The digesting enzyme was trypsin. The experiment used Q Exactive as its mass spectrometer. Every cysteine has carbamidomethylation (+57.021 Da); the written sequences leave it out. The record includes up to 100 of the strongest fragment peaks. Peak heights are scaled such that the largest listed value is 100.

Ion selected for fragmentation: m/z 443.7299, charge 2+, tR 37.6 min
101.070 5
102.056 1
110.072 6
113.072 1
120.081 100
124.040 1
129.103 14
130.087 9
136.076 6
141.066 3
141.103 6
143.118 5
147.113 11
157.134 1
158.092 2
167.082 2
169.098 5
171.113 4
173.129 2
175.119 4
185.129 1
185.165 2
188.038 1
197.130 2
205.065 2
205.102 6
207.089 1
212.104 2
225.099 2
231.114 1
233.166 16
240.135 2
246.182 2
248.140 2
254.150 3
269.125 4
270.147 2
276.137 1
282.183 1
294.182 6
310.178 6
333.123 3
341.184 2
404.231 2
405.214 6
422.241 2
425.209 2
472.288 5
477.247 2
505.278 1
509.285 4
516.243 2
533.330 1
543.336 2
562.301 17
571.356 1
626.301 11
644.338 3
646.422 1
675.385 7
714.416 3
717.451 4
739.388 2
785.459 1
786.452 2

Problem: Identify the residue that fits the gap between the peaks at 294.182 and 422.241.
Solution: Delta = 128.059; match: glutamine (Q) (residue mass 128.059).

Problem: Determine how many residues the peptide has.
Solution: 7 amino acid residues.

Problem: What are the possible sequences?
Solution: FLGM[Oxidation]QFK [0.99]

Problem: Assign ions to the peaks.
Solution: y1 147.113, y2 294.182, y3 422.241, y5 626.301, y6 739.388, y1-H2O 129.103, y1-NH3 130.087, y3-H2O 404.231, y3-NH3 405.214, y4-CH4SO 505.278, y5-CH4SO 562.301, y6-CH4SO 675.385, a2 233.166, LG-CO internal 143.118, LG internal 171.113, GM[Oxidation] internal 205.065, QF-CO internal 248.140, QF internal 276.137, GM[Oxidation]Q internal 333.123, immonium Q 101.070, immonium F 120.081

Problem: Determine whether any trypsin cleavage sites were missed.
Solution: No.

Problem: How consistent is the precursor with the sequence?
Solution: The mass error is +3.8 ppm, as the calculated m/z is 443.7282.

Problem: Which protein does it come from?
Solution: Flagellar filament outer layer protein FlaA (HMPREF9195_00014, A0AA87NNU0, Treponema medium), residues 86 to 92.